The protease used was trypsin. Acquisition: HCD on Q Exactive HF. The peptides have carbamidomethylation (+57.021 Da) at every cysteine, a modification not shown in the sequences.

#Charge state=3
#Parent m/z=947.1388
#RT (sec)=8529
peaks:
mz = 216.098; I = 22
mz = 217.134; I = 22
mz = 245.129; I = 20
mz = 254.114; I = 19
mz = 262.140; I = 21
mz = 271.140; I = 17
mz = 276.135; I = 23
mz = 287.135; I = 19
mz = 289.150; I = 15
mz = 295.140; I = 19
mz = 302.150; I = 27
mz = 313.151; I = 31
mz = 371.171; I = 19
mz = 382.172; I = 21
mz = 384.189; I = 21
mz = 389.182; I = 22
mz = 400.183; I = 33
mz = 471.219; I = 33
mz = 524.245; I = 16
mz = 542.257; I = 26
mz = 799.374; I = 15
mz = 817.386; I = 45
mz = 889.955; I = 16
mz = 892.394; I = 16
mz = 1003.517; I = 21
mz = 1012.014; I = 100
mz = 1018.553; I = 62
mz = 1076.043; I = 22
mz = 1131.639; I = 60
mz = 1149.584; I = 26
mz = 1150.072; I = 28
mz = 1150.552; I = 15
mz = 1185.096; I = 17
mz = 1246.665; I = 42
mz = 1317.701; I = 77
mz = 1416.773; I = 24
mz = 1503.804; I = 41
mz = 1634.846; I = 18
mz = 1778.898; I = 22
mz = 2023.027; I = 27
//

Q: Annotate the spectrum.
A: y2+ +DK = 262.140; y9+ = 1018.553; y10+ +L = 1131.639; y11+ +D = 1246.665; y12+ +A = 1317.701; y13+ +V = 1416.773; y14+ +S = 1503.804; y15+ +M = 1634.846; y17+ +GS = 1778.898; y17++ = 889.955; y19+ +PF = 2023.027; y19++ = 1012.014; y21++ +GA = 1076.043; y22++ +F = 1149.584; y23++ +A = 1185.096; b4+ = 400.183; b5+ +A = 471.219; b6+ +A = 542.257; b9+ +FGA = 817.386; b3-H2O+ = 254.114; b4-H2O+ = 382.172; b6-H2O+ = 524.245; b9-H2O+ = 799.374; internal SQ = 216.098; internal PF-CO = 217.134; internal PF = 245.129; internal QAA = 271.140; internal AFG = 276.135; internal SQA = 287.135; internal PSQ-H2O = 295.140; internal PFG = 302.150; internal PSQ = 313.151; internal PSQA = 384.189; internal PFGS = 389.182

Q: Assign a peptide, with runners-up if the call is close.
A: SPSQAAFGAPFGSMSVADLGSLTRLEDK (confidence 99%)